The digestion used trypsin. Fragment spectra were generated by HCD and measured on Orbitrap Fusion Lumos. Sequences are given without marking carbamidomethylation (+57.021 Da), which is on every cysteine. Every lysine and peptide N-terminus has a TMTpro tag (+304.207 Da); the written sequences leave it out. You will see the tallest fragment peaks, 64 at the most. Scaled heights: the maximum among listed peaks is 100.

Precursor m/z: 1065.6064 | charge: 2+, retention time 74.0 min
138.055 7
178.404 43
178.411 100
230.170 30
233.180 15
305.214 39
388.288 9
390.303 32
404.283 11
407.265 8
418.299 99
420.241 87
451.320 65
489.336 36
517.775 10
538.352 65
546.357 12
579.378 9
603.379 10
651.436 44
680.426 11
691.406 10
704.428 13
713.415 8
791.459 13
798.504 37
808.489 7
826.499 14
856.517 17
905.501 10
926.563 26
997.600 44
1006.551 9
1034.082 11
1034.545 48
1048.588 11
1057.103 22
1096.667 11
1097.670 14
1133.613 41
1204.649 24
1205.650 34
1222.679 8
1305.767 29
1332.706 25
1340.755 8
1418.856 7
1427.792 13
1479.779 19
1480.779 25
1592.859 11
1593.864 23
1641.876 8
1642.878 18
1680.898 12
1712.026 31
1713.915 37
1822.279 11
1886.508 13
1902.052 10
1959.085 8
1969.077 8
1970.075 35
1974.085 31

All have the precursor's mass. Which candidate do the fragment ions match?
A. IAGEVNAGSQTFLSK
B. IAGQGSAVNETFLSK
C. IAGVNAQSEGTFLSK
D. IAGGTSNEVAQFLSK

D, peptide IAGGTSNEVAQFLSK.

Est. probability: 99%
Peak annotations:
  305.214 intact tag
  390.303 a(1)
  418.299 b(1)
  451.320 y(1)
  489.336 b(2)
  538.352 y(2)
  546.357 b(3)
  603.379 b(4)
  651.436 y(3)
  704.428 b(5)
  791.459 b(6)
  798.504 y(4)
  905.501 b(7)
  926.563 y(5)
  997.600 y(6)
  1006.551 a(8)
  1034.545 b(8)
  1096.667 y(7)
  1097.670 y(7) 13C
  1133.613 b(9)
  1204.649 b(10)
  1205.650 b(10) 13C
  1332.706 b(11)
  1479.779 b(12)
  1480.779 b(12) 13C
  1592.859 b(13)
  1641.876 y(13)